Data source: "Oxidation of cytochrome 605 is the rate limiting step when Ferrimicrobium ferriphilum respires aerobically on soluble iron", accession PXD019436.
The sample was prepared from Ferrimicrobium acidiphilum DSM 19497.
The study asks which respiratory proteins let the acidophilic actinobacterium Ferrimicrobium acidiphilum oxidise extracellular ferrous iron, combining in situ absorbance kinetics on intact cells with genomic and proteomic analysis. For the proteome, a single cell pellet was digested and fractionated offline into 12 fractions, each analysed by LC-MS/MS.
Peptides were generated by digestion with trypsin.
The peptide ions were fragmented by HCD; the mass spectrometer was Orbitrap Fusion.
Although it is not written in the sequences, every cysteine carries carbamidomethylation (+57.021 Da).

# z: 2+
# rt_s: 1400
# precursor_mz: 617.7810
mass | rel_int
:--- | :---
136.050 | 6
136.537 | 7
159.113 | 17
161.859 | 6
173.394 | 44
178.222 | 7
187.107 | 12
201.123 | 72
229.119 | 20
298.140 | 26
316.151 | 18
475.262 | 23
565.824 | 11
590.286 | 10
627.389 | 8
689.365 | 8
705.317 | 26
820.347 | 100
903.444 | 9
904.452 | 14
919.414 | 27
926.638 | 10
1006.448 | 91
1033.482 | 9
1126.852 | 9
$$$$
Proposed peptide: DISVDDDGSVGR
Conf.: high, 99%
Close rivals: none
Elemental formula: C48H79N15O23; Calculated mass: 1233.5473 Da; Bond coverage: 6 of 11; Protein match: Polyribonucleotide nucleotidyltransferase (pnp, A0A0D8FYI0); Location: 607-618; Organism: Ferrimicrobium acidiphilum; Order not fixed by the main ion series: D1-I2, G8-R12
Annotated peaks:
- int(SV-28), 159.11
- int(SV), 187.11
- a2, 201.12
- b2, 229.12
- b3-18, 298.14
- b3, 316.15
- y5, 475.26
- y6, 590.29
- y7, 705.32
- y8, 820.35
- y9, 919.41
- y10, 1006.45